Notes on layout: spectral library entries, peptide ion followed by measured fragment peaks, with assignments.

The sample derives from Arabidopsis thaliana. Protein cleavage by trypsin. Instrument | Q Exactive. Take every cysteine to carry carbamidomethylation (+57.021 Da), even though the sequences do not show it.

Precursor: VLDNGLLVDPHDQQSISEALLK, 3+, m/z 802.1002
1. 120.082, 60
2. 129.103, 115 y1-H2O
3. 130.087, 67 y1-NH3
4. 136.077, 60
5. 147.114, 111 y1
6. 175.120, 128
7. 183.151, 71
8. 185.166, 553 a2
9. 197.130, 66
10. 211.146, 111
11. 213.161, 240 b2
12. 230.078, 37 internal DN
13. 235.120, 185 internal PH
14. 260.198, 183 y2
15. 284.199, 38 internal GLL
16. 285.157, 123 internal NGL
17. 287.099, 152 internal DNG
18. 324.230, 134
19. 328.187, 111 b3
20. 350.149, 65 internal DPH
21. 355.165, 75
22. 373.283, 58 y3
23. 383.157, 144
24. 400.184, 160 internal LDNG
25. 444.323, 111 y4
26. 468.247, 37
27. 482.227, 154 b5-NH3
28. 488.321, 150
29. 496.245, 138
30. 513.269, 78
31. 547.254, 70
32. 567.321, 89
33. 595.314, 129 b6-NH3
34. 596.308, 66
35. 612.339, 73 b6
36. 660.396, 96 y6
37. 684.863, 284 y12^2
38. 689.853, 143
39. 724.384, 36 y13-H2O^2
40. 724.885, 113 y13-NH3^2
41. 733.390, 999 y13^2
42. 745.385, 102
43. 773.479, 37 y7
44. 806.383, 60
45. 840.437, 63 y15^2
46. 860.511, 91 y8
47. 896.984, 153 y16^2
48. 944.471, 58
49. 988.570, 35 y9
50. 1051.505, 98
51. 1093.496, 99
52. 1094.521, 34
53. 1096.564, 65 y20^2
54. 1097.081, 61
55. 1116.634, 87 y10
56. 1166.537, 174
57. 1206.584, 96
58. 1231.657, 174 y11
59. 1279.604, 140
60. 1368.728, 61 y12
61. 1392.708, 37
62. 1465.777, 233 y13
63. 1580.780, 36 y14
64. 1581.806, 62
Reliability: secure

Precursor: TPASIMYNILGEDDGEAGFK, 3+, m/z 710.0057
1. 120.082, 546 immonium F
2. 129.103, 176 y1-H2O
3. 130.087, 65 y1-NH3
4. 136.076, 221 immonium Y
5. 143.120, 48
6. 147.113, 86 y1
7. 155.081, 134
8. 159.078, 53 internal AS
9. 175.120, 90
10. 187.071, 57 internal GE
11. 200.139, 67
12. 202.792, 51
13. 204.135, 61
14. 215.140, 76
15. 219.149, 67
16. 243.134, 197
17. 244.166, 52
18. 263.109, 62
19. 263.140, 999
20. 294.183, 59 y2
21. 302.151, 53
22. 311.170, 57
23. 320.162, 344
24. 346.177, 56
25. 351.203, 73 y3
26. 362.172, 184 y7^2
27. 372.191, 60
28. 422.241, 184 y4
29. 433.247, 58
30. 452.252, 92 b5-H2O
31. 456.134, 50
32. 467.235, 105
33. 470.260, 59 b5
34. 601.299, 94 b6
35. 608.310, 103 y6
36. 723.334, 88 y7
37. 764.368, 95 b7
38. 838.358, 103 y8
39. 844.446, 87
40. 861.396, 76 b8-NH3
41. 878.405, 205 b8
42. 957.536, 77
43. 967.396, 89 y9
44. 991.498, 57 b9
45. 1024.427, 546 y10
46. 1137.505, 101 y11
47. 1144.605, 59
48. 1171.626, 64
Reliability: secure

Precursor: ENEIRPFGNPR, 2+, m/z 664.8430
1. 120.082, 345 immonium F
2. 129.103, 390
3. 130.087, 167
4. 133.044, 94
5. 136.076, 142
6. 138.056, 90
7. 147.114, 302
8. 155.082, 92
9. 175.121, 266 y1
10. 195.089, 90
11. 200.141, 82
12. 215.140, 298 internal EI-CO
13. 219.081, 85
14. 219.151, 155
15. 226.083, 100 b2-H2O
16. 243.135, 158 internal EI
17. 244.096, 124 b2
18. 244.167, 229
19. 255.146, 409 y2-NH3
20. 259.096, 80
21. 272.173, 320 y2
22. 279.135, 425
23. 284.126, 85
24. 287.100, 102
25. 294.157, 140
26. 355.124, 178 b3-H2O
27. 373.137, 191 b3
28. 393.226, 154
29. 407.232, 202
30. 431.180, 89
31. 478.778, 715 y8^2
32. 591.807, 78 y10-NH3^2
33. 600.320, 421 y10^2
34. 633.345, 95
35. 640.302, 78
36. 642.326, 221 b5
37. 647.325, 127
38. 650.318, 85
39. 655.839, 910 parent-H2O^2
40. 657.325, 87
41. 677.339, 140
42. 687.361, 999 y6
43. 700.381, 79
44. 797.356, 101
45. 799.454, 91
46. 823.395, 112
47. 826.436, 292 y7-NH3
48. 864.396, 102
49. 873.407, 77
50. 922.468, 78
51. 926.379, 97
52. 927.383, 195
53. 928.385, 228
54. 939.528, 124 y8-NH3
55. 943.480, 79 b8
56. 982.404, 100
57. 1024.425, 174
58. 1029.516, 108 a9
59. 1039.500, 118 b9-H2O
60. 1057.515, 402 b9
61. 1068.551, 84 y9-NH3
62. 1088.419, 176
63. 1129.470, 89
64. 1172.580, 90
Reliability: secure

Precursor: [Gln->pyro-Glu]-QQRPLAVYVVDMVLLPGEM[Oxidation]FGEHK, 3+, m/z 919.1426
1. 120.082, 124 immonium F
2. 129.103, 123 y1-H2O
3. 136.077, 214 immonium Y
4. 147.114, 41 y1
5. 155.083, 129 internal PG
6. 159.093, 45
7. 201.124, 110
8. 213.089, 87
9. 215.141, 52
10. 229.120, 43
11. 248.162, 200
12. 314.136, 41
13. 314.173, 114 internal VVD
14. 357.181, 44
15. 431.195, 123
16. 460.243, 360
17. 470.258, 224 b8^2
18. 477.238, 221 internal YVVD
19. 519.794, 612 b9^2
20. 524.235, 251 y9^2
21. 569.329, 359 b10^2
22. 578.260, 87
23. 580.778, 46 y10^2
24. 592.789, 143
25. 607.313, 168
26. 626.839, 186 b11^2
27. 656.234, 41
28. 677.377, 87 b6
29. 692.365, 43 b12^2
30. 725.336, 137
31. 727.229, 52
32. 754.380, 128
33. 776.448, 465 b7
34. 828.509, 47
35. 829.512, 166
36. 901.349, 44
37. 937.418, 50
38. 939.510, 556 b8
39. 950.413, 52 y8
40. 965.453, 114
41. 983.466, 638 y9-CH4SO
42. 1029.443, 107
43. 1030.472, 97
44. 1038.581, 288 b9
45. 1047.463, 999 y9
46. 1087.505, 120
47. 1092.647, 45
48. 1096.544, 126 y10-CH4SO
49. 1115.358, 309
50. 1137.640, 47 b10
51. 1160.551, 186 y10
52. 1184.569, 493
53. 1209.627, 88 y11-CH4SO
54. 1228.440, 92
55. 1252.680, 699 b11
56. 1273.627, 179 y11
57. 1311.478, 43
58. 1312.482, 50
59. 1383.718, 291 b12
60. 1458.529, 48
61. 1482.788, 163 b13
62. 1483.772, 120
63. 1595.871, 81 b14
64. 1708.939, 47
Reliability: secure

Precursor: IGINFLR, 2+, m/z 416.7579
1. 120.082, 448 immonium F
2. 129.103, 92
3. 130.087, 82
4. 136.076, 65
5. 143.118, 107 a2
6. 147.114, 28
7. 157.134, 22
8. 158.093, 31 y1-NH3
9. 159.093, 27
10. 166.062, 27
11. 171.113, 108 b2
12. 175.120, 383 y1
13. 177.104, 19
14. 183.151, 24
15. 185.166, 95
16. 201.124, 36
17. 233.165, 24
18. 261.973, 79
19. 262.118, 24 internal NF
20. 271.179, 34 y2-NH3
21. 288.204, 30 y2
22. 345.980, 25
23. 356.175, 29
24. 403.233, 88
25. 432.223, 30 internal GINF
26. 435.273, 102 y3
27. 462.731, 31
28. 476.732, 36
29. 494.656, 59
30. 532.288, 76 y4-NH3
31. 549.318, 393 y4
32. 564.741, 29
33. 600.730, 26
34. 620.383, 31
35. 662.400, 178 y5
36. 702.398, 34 y6-NH3
37. 719.284, 33
38. 719.426, 999 y6
Reliability: secure